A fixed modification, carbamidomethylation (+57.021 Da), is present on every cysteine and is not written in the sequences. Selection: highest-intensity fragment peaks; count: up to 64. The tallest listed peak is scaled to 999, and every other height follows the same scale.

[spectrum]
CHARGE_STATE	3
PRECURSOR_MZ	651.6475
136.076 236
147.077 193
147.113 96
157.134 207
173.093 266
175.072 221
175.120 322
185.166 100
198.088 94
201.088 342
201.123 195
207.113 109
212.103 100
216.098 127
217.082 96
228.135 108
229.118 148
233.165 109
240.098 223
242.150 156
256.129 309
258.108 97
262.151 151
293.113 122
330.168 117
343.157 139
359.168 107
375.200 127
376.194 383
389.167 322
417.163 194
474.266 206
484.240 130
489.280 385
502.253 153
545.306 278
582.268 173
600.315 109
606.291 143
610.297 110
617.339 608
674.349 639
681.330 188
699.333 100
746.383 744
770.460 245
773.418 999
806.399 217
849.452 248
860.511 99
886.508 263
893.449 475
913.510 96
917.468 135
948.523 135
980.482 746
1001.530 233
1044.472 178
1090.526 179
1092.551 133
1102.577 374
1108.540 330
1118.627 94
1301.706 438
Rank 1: SSVDINTQQSFEQLNSR
Confidence: high
Modified residues: none
Error: -1.5 ppm
Explained intensity: 48%
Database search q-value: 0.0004
Species: Sordaria macrospora
Measured neutral mass: 1951.921 Da
Peaks accounted for: 147.077 = a2 | 175.072 = b2 | 175.120 = y1 | 198.088 = internal NT-18 | 201.123 = internal DI-28 | 216.098 = internal NT | 228.135 = internal IN | 229.118 = internal DI | 240.098 = internal EQ-18 | 242.150 = internal QL | 256.129 = b3-18 | 258.108 = internal EQ | 262.151 = y2 | 359.168 = y3-17 | 376.194 = y3 | 389.167 = b4 | 484.240 = b5-18 | 489.280 = y4 | 502.253 = b5 | 600.315 = y5-17 | 610.297 = y10-17(2+) | 617.339 = y5 | 699.333 = b7-18 | 746.383 = y6 | 893.449 = y7 | 980.482 = y8 | 1090.526 = y9-18 | 1108.540 = y9

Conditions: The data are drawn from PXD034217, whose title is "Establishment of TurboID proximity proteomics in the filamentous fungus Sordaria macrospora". The biological material was derived from Sordaria macrospora. Mycelium ground in liquid nitrogen, lysed, SDS-denatured; biotinylated proteins enriched on Strep-Tactin Sepharose, short SDS-PAGE, in-gel trypsin digest, C18 StageTips; nanoLC C18 50 cm, Q Exactive HF, HCD, label-free quantification (MaxQuant). Experimental condition: material: mycelium; medium: Sordaria Westergaard's medium with 50 nM biotin and 40 mg/L arginine; time: 4 days growth; treatment: biotin boost 10 µM, 30 min; extract: biotin affinity purification (Strep-Tactin). The proteins had been digested by trypsin. MS/MS acquired on Q Exactive HF. Note that fragments of known charge are reported as if singly charged.